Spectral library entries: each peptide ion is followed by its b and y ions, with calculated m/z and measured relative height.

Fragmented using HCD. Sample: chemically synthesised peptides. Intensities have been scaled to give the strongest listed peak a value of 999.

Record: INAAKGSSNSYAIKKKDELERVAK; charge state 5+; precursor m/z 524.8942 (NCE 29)
(147.113 333) <y1>
(159.113 33) <y3++>
(218.150 33) <y2>
(228.134 500) <b2>
(237.163 33) <y4++>
(299.171 100) <b3>
(358.227 100) <y6++>
(422.748 200) <y7++>
(480.261 100) <y8++>
(486.300 200) <y12+++>
(509.979 366) <y13+++>
(564.333 400) <y14+++>
(592.992 33) <b17+++>
(593.344 466) <y15+++>
(608.356 366) <y10++>
(631.358 200) <y16+++>
(636.006 67) <b18+++>
(642.357 33) <b7>
(660.369 233) <y17+++>
(672.404 366) <y11++>
(689.380 166) <y18+++>
(703.375 100) <b14++>
(708.387 999) <y19+++>
(715.446 67) <y6>
(728.946 333) <y12++>
(751.085 300) <y20+++>
(764.464 599) <y13++>
(774.764 266) <y21+++>
(844.489 67) <y7>
(845.996 166) <y14++>
(889.512 100) <y15++>
(959.516 67) <y8>
(1062.076 33) <y19++>
(1087.611 33) <y9>

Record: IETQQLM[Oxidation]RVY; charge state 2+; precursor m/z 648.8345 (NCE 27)
(182.081 344) <y1>
(243.134 999) <b2>
(281.150 103) <y2>
(344.182 413) <b3>
(437.251 482) <y3>
(508.763 379) <b8++>
(527.771 310) <y8++>
(558.298 241) <b9++>
(584.286 482) <y4>
(592.292 69) <y9++>
(600.299 103) <b5>
(697.370 517) <y5>
(713.383 69) <b6>
(825.429 723) <y6>
(953.487 344) <y7>
(1016.519 103) <b8>
(1054.535 827) <y8>
(1183.578 207) <y9>

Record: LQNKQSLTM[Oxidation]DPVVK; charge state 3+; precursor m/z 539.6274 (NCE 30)
(147.113 290) <y1>
(173.128 90) <y3++>
(221.655 30) <y4++>
(242.150 569) <b2>
(246.181 260) <y2>
(306.677 20) <b5++>
(345.250 30) <y3>
(350.193 80) <b6++>
(352.686 40) <y6++>
(356.193 50) <b3>
(403.210 190) <y7++>
(406.735 20) <b7++>
(442.302 999) <y4>
(457.259 60) <b8++>
(459.752 30) <y8++>
(484.288 60) <b4>
(557.329 250) <y5>
(588.290 90) <b10++>
(612.346 80) <b5>
(631.345 140) <y11++>
(688.366 729) <y12++>
(699.378 250) <b6>
(704.365 370) <y6>
(735.885 100) <b13++>
(752.395 160) <y13++>
(805.412 649) <y7>
(812.462 100) <b7>
(918.496 90) <y8>
(1005.529 150) <y9>
(1133.587 90) <y10>

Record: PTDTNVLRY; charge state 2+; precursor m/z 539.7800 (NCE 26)
(199.108 323) <b2>
(314.135 176) <b3>
(338.182 118) <y2>
(415.182 59) <b4>
(449.243 294) <b8++>
(451.266 206) <y3>
(529.225 59) <b5>
(550.335 118) <y4>
(628.294 88) <b6>
(664.378 206) <y5>
(741.378 29) <b7>
(765.425 294) <y6>
(880.452 999) <y7>
(981.500 852) <y8>

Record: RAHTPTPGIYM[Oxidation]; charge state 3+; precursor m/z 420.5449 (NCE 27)
(166.053 839) <y1>
(183.106 20) <b3++>
(228.146 10) <b2>
(233.630 40) <b4++>
(329.117 360) <y2>
(332.680 160) <b6++>
(365.204 120) <b3>
(381.206 20) <b7++>
(409.717 999) <b8++>
(466.252 400) <b4>
(547.791 40) <b10++>
(552.263 70) <y10++>
(563.305 20) <b5>
(596.275 40) <y5>
(664.353 300) <b6>
(818.427 410) <b8>
(931.511 230) <b9>

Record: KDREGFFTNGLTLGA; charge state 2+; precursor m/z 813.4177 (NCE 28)
(147.076 30) <y2>
(244.129 70) <b2>
(260.160 210) <y3>
(361.208 160) <y4>
(400.230 40) <b3>
(548.265 60) <b9++>
(576.775 240) <b10++>
(633.317 480) <b11++>
(683.841 999) <b12++>
(733.363 120) <b6>
(740.383 769) <b13++>
(746.404 50) <y8>
(768.894 400) <b14++>
(880.431 140) <b7>
(981.479 90) <b8>
(1095.522 150) <b9>
(1152.543 120) <b10>
(1265.627 230) <b11>
(1366.675 70) <b12>

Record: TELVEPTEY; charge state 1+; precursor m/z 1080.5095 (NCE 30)
(182.081 30) <y1>
(231.098 689) <b2>
(311.124 110) <y2>
(344.182 539) <b3>
(412.171 130) <y3>
(443.250 150) <b4>
(509.224 999) <y4>
(572.293 50) <b5>
(638.267 50) <y5>

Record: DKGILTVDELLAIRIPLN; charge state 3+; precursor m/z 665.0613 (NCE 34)
(133.061 999) <y1>
(244.129 190) <b2>
(246.145 180) <y2>
(301.151 120) <b3>
(343.198 889) <y3>
(398.756 20) <y7++>
(414.235 320) <b4>
(421.735 50) <b8++>
(456.282 180) <y4>
(486.256 90) <b9++>
(527.319 210) <b5>
(542.798 30) <b10++>
(599.340 30) <b11++>
(612.383 300) <y5>
(628.366 120) <b6>
(725.467 559) <y6>
(727.435 110) <b7>
(769.451 270) <b14++>
(796.504 879) <y7>
(825.993 130) <b15++>
(842.462 120) <b8>
(874.519 20) <b16++>
(909.588 330) <y8>
(931.062 40) <b17++>
(971.504 260) <b9>
(1022.672 10) <y9>
(1084.589 20) <b10>

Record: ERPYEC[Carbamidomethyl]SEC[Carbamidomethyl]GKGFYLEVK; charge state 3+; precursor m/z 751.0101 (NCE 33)
(147.113 999) <y1>
(246.181 879) <y2>
(286.151 589) <b2>
(375.224 170) <y3>
(418.174 80) <b6++>
(488.308 170) <y4>
(546.267 150) <b4>
(600.808 250) <y10++>
(651.371 140) <y5>
(675.310 500) <b5>
(698.785 70) <b11++>
(727.295 350) <b12++>
(800.830 340) <b13++>
(835.340 280) <b6>
(855.461 539) <y7>
(882.361 250) <b14++>
(922.372 370) <b7>
(938.903 190) <b15++>
(1003.425 320) <b16++>
(1040.578 250) <y9>
(1051.415 829) <b8>
(1052.959 70) <b17++>
(1200.608 190) <y10>
(1211.446 360) <b9>
(1268.467 450) <b10>
(1396.562 130) <b11>

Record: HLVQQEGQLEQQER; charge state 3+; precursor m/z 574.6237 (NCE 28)
(175.119 130) <y1>
(239.642 90) <b4++>
(251.150 180) <b2>
(280.643 40) <y4++>
(303.672 180) <b5++>
(304.162 160) <y2>
(345.164 40) <y5++>
(350.219 300) <b3>
(368.193 310) <b6++>
(396.704 200) <b7++>
(401.706 160) <y6++>
(432.220 240) <y3>
(460.733 100) <b8++>
(465.736 30) <y7++>
(478.277 460) <b4>
(494.246 30) <y8++>
(517.275 170) <b9++>
(560.279 639) <y4>
(581.796 10) <b10++>
(606.336 470) <b5>
(689.321 999) <y5>
(709.855 10) <b12++>
(735.378 320) <b6>
(774.376 20) <b13++>
(792.400 170) <b7>
(802.405 699) <y6>
(920.458 450) <b8>
(930.464 110) <y7>
(987.485 240) <y8>
(1033.542 60) <b9>
(1116.528 40) <y9>
(1162.585 30) <b10>

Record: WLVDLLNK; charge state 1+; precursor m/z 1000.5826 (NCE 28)
(261.156 280) <y2>
(300.171 509) <b2>
(374.240 450) <y3>
(487.324 500) <y4>
(514.266 460) <b4>
(602.351 579) <y5>
(627.350 999) <b5>
(701.419 619) <y6>
(740.434 539) <b6>
(814.503 200) <y7>
(854.477 200) <b7>

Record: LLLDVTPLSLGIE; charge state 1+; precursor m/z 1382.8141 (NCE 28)
(148.060 20) <y1>
(227.175 60) <b2>
(318.166 20) <y3>
(340.259 20) <b3>
(431.250 40) <y4>
(455.286 90) <b4>
(518.282 60) <y5>
(554.355 110) <b5>
(655.403 300) <b6>
(728.419 999) <y7>
(752.455 100) <b7>
(829.467 200) <y8>
(865.539 140) <b8>
(952.571 120) <b9>
(1065.655 90) <b10>
(1122.677 160) <b11>
(1235.761 90) <b12>